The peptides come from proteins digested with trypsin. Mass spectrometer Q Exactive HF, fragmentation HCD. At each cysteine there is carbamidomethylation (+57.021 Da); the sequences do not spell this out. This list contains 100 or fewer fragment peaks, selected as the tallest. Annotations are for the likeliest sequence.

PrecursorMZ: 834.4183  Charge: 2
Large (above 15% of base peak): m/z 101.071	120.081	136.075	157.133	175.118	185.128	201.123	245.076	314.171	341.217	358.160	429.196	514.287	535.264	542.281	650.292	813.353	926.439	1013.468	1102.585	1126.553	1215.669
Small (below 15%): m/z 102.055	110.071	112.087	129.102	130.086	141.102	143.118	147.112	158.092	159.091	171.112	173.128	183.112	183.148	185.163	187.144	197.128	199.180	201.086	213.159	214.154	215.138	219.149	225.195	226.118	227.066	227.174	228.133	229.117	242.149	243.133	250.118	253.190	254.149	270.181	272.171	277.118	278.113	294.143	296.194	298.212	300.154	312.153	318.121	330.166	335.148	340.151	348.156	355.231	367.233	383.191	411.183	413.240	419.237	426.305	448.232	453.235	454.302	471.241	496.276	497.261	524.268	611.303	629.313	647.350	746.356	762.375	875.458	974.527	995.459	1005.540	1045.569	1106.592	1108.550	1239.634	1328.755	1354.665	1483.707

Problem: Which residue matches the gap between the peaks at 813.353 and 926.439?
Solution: Delta = 113.086; match: leucine or isoleucine (L/I) (residue mass 113.084).

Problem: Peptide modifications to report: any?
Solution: No, none to report.

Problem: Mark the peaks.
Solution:
* 1013.468 = y(8)
* 157.133 = a(2)
* 185.128 = b(2)
* 1126.553 = y(9)
* 429.196 = b(4)
* 535.264 = y(4)
* 813.353 = y(6)
* 358.160 = internal IED
* 175.118 = y(1)
* 926.439 = y(7)
* 542.281 = b(5)
* 245.076 = internal ED
* 314.171 = b(3)
* 514.287 = a(5)
* 650.292 = y(5)
* 136.075 = Y immonium
* 201.123 = internal IS
* 1354.665 = y(11)
* 1239.634 = y(10)
* 102.055 = E immonium
* 318.121 = y(2)-NH3
* 335.148 = y(2)
* 229.117 = internal DI
* 199.180 = internal II-CO
* 227.174 = internal II
* 340.151 = internal IED-H2O
* 1483.707 = y(12)
* 243.133 = internal IE
* 173.128 = internal IS-CO
* 411.183 = b(4)-H2O
* 215.138 = internal IE-CO
* 227.066 = internal ED-H2O
* 1108.550 = y(9)-H2O
* 183.112 = internal IS-H2O
* 448.232 = y(3)
* 158.092 = y(1)-NH3
* 995.459 = y(8)-H2O
* 471.241 = internal IEDI
* 524.268 = b(5)-H2O
* 112.087 = R-NH3 immonium

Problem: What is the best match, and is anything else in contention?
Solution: AIEDIISLYDSICR
Assignment confidence: secure, 99%
Runners-up: none found
Further peaks fit a co-eluting peptide: IVQIIGAVIDVEFPR, 2+, precursor 834.99. Ions: b(2) 213.159, y(2) 272.171, b(3) 341.217, y(3) 419.237, b(4) 454.302, y(5) 647.350, y(6) 762.375, y(7) 875.458, y(8) 974.527, y(9) 1045.569, y(10) 1102.585, y(11) 1215.669, y(12) 1328.755